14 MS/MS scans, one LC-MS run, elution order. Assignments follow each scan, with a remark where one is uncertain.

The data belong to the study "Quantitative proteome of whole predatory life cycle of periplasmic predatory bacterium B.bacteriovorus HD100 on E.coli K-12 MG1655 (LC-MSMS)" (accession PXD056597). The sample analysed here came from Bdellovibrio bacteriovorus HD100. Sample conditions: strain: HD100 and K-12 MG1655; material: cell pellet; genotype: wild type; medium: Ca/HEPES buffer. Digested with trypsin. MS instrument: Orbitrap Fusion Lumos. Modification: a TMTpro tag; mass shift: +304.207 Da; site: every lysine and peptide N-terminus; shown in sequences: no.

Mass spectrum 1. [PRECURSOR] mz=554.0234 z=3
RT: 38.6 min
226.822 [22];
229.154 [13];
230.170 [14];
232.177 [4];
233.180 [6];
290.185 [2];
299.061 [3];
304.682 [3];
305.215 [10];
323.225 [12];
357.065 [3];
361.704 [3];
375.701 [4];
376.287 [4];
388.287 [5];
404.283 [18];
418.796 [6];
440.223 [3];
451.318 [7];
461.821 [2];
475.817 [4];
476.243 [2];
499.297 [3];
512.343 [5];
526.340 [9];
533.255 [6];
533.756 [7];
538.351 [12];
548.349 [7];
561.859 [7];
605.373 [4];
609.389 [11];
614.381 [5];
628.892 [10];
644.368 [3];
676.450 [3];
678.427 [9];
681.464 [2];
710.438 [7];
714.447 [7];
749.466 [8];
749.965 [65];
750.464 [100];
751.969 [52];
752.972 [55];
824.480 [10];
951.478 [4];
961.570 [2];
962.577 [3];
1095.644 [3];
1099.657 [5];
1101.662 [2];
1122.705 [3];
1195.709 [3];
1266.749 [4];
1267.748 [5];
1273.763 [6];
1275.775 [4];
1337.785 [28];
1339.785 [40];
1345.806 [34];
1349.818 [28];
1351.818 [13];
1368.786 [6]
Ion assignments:
y1+	451.32
y2+	538.35
y3+	609.39
y4+	710.44
y5+	824.48
y6++	628.89
b1+	404.28
b2++	418.80
b3++	475.82
b4++	526.34
b5+	1122.71
b5++	561.86
b6++	605.37
a1+	376.29
parent-NH3+++	548.35
intact tag	305.22
Top candidate: VKNTASK
Match confidence: 0.99
Theoretical neutral mass: 1659.0501 Da; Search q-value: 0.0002

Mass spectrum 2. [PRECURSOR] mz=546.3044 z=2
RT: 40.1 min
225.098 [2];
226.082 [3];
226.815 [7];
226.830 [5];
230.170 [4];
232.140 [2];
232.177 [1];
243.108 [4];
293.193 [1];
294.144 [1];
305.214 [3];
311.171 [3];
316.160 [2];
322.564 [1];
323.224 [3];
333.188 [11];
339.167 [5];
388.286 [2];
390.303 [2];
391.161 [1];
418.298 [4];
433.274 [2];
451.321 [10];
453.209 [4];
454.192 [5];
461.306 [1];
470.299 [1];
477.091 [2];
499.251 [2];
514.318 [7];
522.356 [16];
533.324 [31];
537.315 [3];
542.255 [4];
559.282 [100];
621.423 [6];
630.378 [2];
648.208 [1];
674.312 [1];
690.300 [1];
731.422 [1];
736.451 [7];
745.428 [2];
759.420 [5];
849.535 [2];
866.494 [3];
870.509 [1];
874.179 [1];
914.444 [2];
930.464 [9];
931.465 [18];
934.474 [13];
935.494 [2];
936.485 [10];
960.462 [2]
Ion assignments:
y2+	232.14
y3+	333.19
y5+	559.28
y6+	674.31
b1+	418.30
b2+	533.32
b3+	630.38
b4+	759.42
y3-NH3+	316.16
y5-NH3+	542.26
a1+	390.30
a4+	731.42
intact tag	305.21
Top candidate: LDPETGR
Match confidence: 0.80

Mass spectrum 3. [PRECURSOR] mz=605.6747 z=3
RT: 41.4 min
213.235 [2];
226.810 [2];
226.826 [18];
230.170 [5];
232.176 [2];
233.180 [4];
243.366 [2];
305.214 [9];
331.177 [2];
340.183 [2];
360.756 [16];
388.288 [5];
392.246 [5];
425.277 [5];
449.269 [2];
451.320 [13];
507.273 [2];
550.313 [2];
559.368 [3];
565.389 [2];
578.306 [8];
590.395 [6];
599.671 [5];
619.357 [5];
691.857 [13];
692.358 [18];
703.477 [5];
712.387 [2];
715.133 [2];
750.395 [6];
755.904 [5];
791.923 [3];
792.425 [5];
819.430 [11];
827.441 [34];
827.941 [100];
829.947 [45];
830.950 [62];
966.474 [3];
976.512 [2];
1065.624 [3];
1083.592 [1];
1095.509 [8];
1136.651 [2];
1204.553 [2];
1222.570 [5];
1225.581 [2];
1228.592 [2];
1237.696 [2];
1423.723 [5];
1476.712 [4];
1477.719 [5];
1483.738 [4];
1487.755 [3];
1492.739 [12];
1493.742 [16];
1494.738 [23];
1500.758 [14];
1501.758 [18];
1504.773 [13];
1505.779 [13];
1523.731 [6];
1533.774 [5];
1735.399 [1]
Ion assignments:
y1+	451.32
y3++	360.76
y4++	425.28
y6+	1065.62
y7+	1136.65
y8+	1237.70
y8++	619.36
y10++	712.39
b1+	392.25
b2+	449.27
b3+	578.31
b5+	750.40
b7+	966.47
b8+	1095.51
y2-NH3+	590.40
y3-NH3+	703.48
a3+	550.31
parent-H2O+++	599.67
intact tag	305.21
Top candidate: SGETASEELRK
Match confidence: 0.99
Theoretical neutral mass: 1814.0031 Da; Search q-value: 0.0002

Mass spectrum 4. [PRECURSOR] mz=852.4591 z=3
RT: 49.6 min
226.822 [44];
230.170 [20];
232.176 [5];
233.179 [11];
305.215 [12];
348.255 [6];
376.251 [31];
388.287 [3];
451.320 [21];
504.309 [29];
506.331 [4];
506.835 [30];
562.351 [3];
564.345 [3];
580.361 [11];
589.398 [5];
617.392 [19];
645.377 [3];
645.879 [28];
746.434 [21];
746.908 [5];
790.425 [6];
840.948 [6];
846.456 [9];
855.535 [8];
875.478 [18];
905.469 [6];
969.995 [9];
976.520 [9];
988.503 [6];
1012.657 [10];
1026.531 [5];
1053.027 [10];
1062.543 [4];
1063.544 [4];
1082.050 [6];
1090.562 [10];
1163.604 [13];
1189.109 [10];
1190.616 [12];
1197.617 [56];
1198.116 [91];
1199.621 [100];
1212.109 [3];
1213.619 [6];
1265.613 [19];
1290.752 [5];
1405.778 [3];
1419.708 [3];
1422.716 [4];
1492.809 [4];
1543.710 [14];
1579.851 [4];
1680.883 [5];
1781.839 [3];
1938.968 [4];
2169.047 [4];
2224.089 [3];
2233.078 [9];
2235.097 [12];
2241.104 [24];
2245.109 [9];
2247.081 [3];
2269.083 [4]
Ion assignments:
y1+	451.32
y2+	580.36
y3+	1012.66
y3++	506.84
y4++	564.35
y5+	1290.75
y5++	645.88
y6+	1405.78
y7+	1492.81
y7++	746.91
y8+	1579.85
y8++	790.43
y9+	1680.88
y9++	840.95
y10++	905.47
y11+	1938.97
y11++	970.00
y12++	1026.53
y13++	1090.56
b1+	376.25
b2+	504.31
b3+	617.39
b4+	746.43
b5+	875.48
b6+	976.52
b9+	1265.61
b11+	1543.71
b12++	988.50
b13++	1053.03
y2-H2O+	562.35
y13-NH3++	1082.05
a1+	348.26
a3+	589.40
parent-H2O+++	846.46
intact tag	305.22
Top candidate: AQIEETSSDYDKEK
Match confidence: 0.99
Theoretical neutral mass: 2554.3584 Da; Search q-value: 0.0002

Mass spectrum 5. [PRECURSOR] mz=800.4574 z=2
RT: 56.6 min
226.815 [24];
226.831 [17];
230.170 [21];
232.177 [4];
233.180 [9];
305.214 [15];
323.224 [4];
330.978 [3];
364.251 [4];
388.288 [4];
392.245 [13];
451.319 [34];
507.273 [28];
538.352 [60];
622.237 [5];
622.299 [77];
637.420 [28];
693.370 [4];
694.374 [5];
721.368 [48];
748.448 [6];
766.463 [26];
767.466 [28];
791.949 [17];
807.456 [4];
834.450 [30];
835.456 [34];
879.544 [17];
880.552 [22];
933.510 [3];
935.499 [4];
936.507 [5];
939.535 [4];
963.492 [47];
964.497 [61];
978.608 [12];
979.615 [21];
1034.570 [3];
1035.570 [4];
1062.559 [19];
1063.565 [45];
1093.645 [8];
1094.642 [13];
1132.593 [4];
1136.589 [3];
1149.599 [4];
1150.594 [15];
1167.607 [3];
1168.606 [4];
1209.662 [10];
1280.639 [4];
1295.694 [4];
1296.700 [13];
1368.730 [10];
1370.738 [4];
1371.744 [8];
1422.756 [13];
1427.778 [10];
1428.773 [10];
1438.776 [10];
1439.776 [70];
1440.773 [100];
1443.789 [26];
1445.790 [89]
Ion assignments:
y1+	451.32
y2+	538.35
y3+	637.42
y4+	766.46
y5+	879.54
y6+	978.61
y7+	1093.65
b1+	392.25
b2+	507.27
b3+	622.30
b4+	721.37
b5+	834.45
b6+	963.49
b7+	1062.56
b8+	1149.60
y4-H2O+	748.45
a1+	364.25
a4+	693.37
a6+	935.50
a7+	1034.57
parent-NH3++	791.95
intact tag	305.21
a6+ M+1	936.51
a7+ M+1	1035.57
Top candidate: SDDVIEVSK
Match confidence: 0.99
Theoretical neutral mass: 1598.9012 Da; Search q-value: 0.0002

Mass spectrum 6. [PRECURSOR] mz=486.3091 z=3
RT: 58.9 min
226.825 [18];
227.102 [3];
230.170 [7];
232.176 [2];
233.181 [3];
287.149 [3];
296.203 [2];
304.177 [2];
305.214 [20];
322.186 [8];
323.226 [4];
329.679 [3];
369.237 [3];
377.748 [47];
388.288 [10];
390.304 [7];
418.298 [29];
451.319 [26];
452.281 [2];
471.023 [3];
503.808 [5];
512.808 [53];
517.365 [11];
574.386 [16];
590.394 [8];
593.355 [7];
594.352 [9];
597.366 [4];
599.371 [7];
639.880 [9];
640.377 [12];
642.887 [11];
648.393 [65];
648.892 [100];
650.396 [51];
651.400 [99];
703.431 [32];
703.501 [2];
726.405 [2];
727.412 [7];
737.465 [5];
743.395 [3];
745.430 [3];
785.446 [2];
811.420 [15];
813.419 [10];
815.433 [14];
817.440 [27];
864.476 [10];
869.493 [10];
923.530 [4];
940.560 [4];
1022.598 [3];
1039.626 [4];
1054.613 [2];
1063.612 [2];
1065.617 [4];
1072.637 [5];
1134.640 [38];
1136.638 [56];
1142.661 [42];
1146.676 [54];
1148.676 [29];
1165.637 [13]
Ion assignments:
y1+	451.32
y3++	377.75
y5+	940.56
y6+	1039.63
b1+	418.30
b2+	517.37
b3+	574.39
b4+	703.43
b6++	503.81
y2-NH3+	590.39
y3-NH3+	737.47
y3-NH3++	369.24
y5-NH3+	923.53
y6-NH3+	1022.60
a1+	390.30
intact tag	305.21
Top candidate: LVGEFRK
Match confidence: 0.95
Theoretical neutral mass: 1455.9059 Da; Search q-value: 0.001

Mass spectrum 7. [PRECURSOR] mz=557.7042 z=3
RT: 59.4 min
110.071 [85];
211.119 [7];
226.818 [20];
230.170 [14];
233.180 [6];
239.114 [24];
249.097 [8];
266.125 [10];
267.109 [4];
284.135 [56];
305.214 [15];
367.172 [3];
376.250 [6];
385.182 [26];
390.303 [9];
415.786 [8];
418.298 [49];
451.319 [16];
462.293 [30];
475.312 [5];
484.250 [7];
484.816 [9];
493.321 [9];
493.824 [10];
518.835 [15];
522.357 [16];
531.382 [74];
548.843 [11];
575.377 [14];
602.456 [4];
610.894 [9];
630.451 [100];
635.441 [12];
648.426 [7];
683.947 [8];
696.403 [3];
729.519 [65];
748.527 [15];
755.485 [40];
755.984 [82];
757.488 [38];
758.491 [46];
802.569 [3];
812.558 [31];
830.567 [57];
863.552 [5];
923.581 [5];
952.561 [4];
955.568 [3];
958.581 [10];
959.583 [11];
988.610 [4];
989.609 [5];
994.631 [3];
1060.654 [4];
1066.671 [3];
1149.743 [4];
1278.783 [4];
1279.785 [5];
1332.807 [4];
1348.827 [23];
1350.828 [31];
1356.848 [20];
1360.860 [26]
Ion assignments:
y1+	451.32
y2+	522.36
y3+	635.44
y4+	748.53
y5+	863.55
y6++	648.43
b1+	376.25
b3+	923.58
b3++	462.29
b4++	518.84
b5+	1149.74
b5++	575.38
b6++	610.89
intact tag	305.21
Top candidate: AKDLLAK
Match confidence: 0.90
Theoretical neutral mass: 1670.0912 Da; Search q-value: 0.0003
Probably co-isolated: LIVVTHQ [z=2] - y2+ 284.14, y3+ 385.18, y4+ 484.25, b2+ 531.38, b3+ 630.45, y6+ 696.40, b4+ 729.52, b5+ 830.57

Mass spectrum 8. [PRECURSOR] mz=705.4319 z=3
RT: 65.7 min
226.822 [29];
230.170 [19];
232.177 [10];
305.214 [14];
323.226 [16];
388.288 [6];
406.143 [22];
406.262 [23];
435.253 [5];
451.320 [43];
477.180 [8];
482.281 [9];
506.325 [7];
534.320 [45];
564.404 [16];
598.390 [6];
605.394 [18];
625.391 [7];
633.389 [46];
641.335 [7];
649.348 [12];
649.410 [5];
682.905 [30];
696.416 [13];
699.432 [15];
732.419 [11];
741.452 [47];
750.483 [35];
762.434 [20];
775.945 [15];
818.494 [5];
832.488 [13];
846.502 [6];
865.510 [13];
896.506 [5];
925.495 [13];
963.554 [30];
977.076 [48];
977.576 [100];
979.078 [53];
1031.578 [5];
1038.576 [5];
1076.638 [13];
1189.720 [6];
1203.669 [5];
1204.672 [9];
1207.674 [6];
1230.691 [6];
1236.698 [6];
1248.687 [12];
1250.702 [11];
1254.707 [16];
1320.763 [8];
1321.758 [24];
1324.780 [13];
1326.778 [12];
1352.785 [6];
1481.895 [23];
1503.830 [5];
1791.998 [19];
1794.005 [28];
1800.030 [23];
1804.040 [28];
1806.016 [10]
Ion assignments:
y1+	451.32
y2+	564.40
y3+	750.48
y4+	865.51
y5++	649.41
y7+	1481.90
y7++	741.45
b1+	406.26
b2+	534.32
b3+	633.39
b6++	625.39
b7++	682.91
b8++	775.95
b9++	832.49
y9-NH3++	846.50
a2+	506.33
a3+	605.39
parent-H2O+++	699.43
PSKD internal	732.42
PSKDWL internal	1031.58
intact tag	305.21
Top candidate: TQVPSKDWLK
Match confidence: 0.99
Theoretical neutral mass: 2113.2717 Da; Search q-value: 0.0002

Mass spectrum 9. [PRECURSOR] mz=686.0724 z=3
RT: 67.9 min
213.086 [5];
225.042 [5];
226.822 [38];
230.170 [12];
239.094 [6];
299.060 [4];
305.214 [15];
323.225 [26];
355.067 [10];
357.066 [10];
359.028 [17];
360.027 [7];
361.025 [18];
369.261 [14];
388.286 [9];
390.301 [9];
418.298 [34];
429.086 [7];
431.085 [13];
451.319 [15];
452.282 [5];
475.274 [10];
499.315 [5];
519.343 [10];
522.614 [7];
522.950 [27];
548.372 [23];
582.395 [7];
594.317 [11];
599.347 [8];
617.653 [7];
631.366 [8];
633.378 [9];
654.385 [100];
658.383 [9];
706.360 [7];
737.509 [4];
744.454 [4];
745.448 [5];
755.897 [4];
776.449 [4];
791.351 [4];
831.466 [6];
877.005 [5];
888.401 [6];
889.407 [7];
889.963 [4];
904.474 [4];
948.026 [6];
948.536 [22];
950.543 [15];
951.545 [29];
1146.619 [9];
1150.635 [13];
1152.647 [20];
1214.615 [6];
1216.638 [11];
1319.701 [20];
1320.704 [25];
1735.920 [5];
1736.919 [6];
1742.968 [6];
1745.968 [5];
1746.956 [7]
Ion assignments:
y9+	831.47
y13+	1319.70
b1+	737.51
b1++	369.26
b3++	499.32
intact tag	305.21
y13+ M+1	1320.70
Top candidate: KPYVEAAISLGGSR
Match confidence: 0.60

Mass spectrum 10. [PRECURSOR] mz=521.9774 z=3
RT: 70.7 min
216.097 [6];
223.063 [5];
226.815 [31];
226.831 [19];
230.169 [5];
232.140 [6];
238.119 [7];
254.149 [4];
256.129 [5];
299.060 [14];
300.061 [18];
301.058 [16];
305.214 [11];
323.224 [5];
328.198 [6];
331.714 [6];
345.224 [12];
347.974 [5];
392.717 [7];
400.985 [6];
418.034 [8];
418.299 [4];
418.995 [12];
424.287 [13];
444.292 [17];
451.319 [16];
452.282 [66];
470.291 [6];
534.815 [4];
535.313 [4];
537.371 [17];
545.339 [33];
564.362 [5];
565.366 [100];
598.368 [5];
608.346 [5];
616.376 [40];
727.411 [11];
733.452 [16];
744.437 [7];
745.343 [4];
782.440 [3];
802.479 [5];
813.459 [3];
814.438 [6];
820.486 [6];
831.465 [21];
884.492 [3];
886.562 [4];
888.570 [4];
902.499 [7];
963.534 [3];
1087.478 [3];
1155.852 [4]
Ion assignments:
y2+	232.14
y3+	345.22
y4+	444.29
y5+	545.34
y6+	616.38
y7+	744.44
y8+	831.47
y9+	902.50
b1+	452.28
b2+	565.37
b4+	733.45
b5+	820.49
y3-NH3+	328.20
y6-H2O+	598.37
y7-NH3+	727.41
y8-H2O+	813.46
y8-NH3+	814.44
y9-H2O+	884.49
b5-H2O+	802.48
a1+	424.29
a2+	537.37
SQ internal	216.10
PAS-H2O internal	238.12
PAS internal	256.13
intact tag	305.21
Top candidate: FIPASQATVLGR
Match confidence: 0.99
Theoretical neutral mass: 1562.9105 Da; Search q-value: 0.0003

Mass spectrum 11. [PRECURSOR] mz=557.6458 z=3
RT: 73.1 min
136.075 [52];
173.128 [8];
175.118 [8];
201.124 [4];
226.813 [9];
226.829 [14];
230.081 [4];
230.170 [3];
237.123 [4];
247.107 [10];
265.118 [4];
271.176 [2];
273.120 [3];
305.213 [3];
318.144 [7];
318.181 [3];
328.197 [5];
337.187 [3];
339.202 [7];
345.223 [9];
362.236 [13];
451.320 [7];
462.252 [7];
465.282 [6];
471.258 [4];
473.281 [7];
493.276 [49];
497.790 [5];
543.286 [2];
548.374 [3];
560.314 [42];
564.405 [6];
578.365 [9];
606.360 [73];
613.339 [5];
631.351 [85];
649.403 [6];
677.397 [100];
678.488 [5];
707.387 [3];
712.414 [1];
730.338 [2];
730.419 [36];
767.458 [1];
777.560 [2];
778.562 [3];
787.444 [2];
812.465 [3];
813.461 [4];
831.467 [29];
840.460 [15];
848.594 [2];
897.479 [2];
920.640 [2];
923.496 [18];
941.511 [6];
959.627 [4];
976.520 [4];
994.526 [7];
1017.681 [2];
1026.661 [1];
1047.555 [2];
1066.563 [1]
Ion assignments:
y1+	175.12
y3+	345.22
y4+	473.28
y5+	560.31
y6+	631.35
y7+	730.42
y8+	831.47
y9+	994.53
b1+	362.24
b2+	493.28
b3+	606.36
b4+	677.40
b5+	840.46
b6+	941.51
y2-NH3+	271.18
y3-NH3+	328.20
y5-NH3+	543.29
y6-H2O+	613.34
y7-H2O+	712.41
y8-H2O+	813.46
y9-H2O+	976.52
y10-H2O+	1047.56
b6-H2O+	923.50
a2+	465.28
a3+	578.37
a4+	649.40
a5+	812.47
TV-CO internal	173.13
TV internal	201.12
YT-CO internal	237.12
YT-H2O internal	247.11
YT internal	265.12
SQG internal	273.12
immonium Y	136.08
intact tag	305.21
Top candidate: GMLAYTVASQGLR
Match confidence: 0.99
Theoretical neutral mass: 1669.9146 Da; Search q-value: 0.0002

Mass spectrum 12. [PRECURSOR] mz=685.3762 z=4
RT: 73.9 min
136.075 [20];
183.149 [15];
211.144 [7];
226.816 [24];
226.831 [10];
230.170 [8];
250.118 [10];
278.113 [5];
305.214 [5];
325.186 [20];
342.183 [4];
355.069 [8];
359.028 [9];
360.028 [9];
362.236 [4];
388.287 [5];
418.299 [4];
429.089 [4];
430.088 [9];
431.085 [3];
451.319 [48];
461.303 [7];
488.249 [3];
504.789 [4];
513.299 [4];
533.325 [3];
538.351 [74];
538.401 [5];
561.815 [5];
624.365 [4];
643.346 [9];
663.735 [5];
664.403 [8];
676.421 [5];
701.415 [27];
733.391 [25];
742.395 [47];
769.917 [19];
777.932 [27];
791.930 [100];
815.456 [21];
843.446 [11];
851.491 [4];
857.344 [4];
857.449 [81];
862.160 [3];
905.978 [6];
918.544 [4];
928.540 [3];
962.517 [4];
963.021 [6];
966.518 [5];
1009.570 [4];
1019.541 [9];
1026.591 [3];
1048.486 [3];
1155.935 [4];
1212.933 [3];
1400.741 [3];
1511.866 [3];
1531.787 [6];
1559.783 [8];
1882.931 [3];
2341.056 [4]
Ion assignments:
y1+	451.32
y2+	538.35
y3+	701.42
y4+	815.46
y5+	928.54
y6++	513.30
b1+	362.24
b2+	461.30
b3+	624.37
b5+	851.49
b6+	966.52
b7++	561.82
b8++	643.35
b10++	742.40
b11++	791.93
b12++	857.45
b13++	905.98
b14++	962.52
b15++	1019.54
y6-NH3++	504.79
b10-H2O++	733.39
PL-CO internal	183.15
PL internal	211.14
NY-CO internal	250.12
NY internal	278.11
PLN internal	325.19
MPL internal	342.18
PLNY internal	488.25
immonium Y	136.08
intact tag	305.21
b14++ M+1	963.02
Top candidate: GVYQVDRYPTVMPLNYSK
Match confidence: 0.99
Theoretical neutral mass: 2737.4759 Da; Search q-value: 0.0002

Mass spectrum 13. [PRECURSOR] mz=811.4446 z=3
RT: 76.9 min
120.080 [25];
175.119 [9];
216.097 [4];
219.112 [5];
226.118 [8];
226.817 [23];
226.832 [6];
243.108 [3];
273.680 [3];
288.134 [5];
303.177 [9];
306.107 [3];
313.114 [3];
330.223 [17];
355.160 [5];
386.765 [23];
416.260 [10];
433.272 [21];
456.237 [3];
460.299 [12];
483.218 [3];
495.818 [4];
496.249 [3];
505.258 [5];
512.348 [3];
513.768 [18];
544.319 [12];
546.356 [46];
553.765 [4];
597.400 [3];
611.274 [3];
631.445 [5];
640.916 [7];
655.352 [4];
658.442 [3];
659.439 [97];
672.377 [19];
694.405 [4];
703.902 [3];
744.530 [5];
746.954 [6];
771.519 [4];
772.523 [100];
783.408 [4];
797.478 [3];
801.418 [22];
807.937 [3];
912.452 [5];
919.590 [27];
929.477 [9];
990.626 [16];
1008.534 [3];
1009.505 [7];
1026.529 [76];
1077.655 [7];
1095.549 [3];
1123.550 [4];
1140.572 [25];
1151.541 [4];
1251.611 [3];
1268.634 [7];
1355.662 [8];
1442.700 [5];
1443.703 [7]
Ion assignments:
y1+	175.12
y2+	303.18
y3+	416.26
y4+	544.32
y5+	672.38
y6+	801.42
y7+	929.48
y8+	1026.53
y8++	513.77
y9+	1140.57
y10+	1268.63
y11+	1355.66
y12+	1442.70
b1+	433.27
b2+	546.36
b3+	659.44
b4+	772.52
b5+	919.59
b6+	990.63
b7+	1077.66
y5-NH3+	655.35
y6-H2O+	783.41
y7-NH3+	912.45
y7-H2O++	456.24
y8-NH3+	1009.51
y8-NH3++	505.26
y9-NH3+	1123.55
y10-NH3+	1251.61
a3+	631.45
a4+	744.53
SQ internal	216.10
FA internal	219.11
PQ internal	226.12
QN internal	243.11
PQE internal	355.16
PQEQ internal	483.22
PQEQQ internal	611.27
immonium F	120.08
y12+ M+1	1443.70
Top candidate: QLLIFASSQNPQEQQLQR
Match confidence: 0.99
Theoretical neutral mass: 2431.3144 Da; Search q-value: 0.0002

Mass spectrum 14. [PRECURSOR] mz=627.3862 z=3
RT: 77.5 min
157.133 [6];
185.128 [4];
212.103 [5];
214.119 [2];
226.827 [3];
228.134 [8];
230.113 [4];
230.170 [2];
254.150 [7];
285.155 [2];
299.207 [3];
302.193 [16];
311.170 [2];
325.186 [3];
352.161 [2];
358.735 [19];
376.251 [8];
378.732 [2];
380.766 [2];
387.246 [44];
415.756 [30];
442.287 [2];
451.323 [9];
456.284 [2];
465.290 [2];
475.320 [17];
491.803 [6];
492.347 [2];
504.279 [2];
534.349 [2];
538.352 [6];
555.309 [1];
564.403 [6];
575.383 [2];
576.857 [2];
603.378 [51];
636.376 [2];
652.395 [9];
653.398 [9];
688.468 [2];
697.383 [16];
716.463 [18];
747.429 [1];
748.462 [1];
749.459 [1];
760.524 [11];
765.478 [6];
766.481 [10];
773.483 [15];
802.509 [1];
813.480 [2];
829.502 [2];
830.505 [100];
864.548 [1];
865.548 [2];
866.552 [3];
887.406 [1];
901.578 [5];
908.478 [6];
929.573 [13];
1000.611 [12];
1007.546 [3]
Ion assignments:
y1+	451.32
y2+	564.40
y4+	760.52
y4++	380.77
b2+	555.31
b4+	697.38
b6+	908.48
b7+	1007.55
Top candidate: YSAAPNVIPVIK
Match confidence: 0.90
Theoretical neutral mass: 1879.1428 Da; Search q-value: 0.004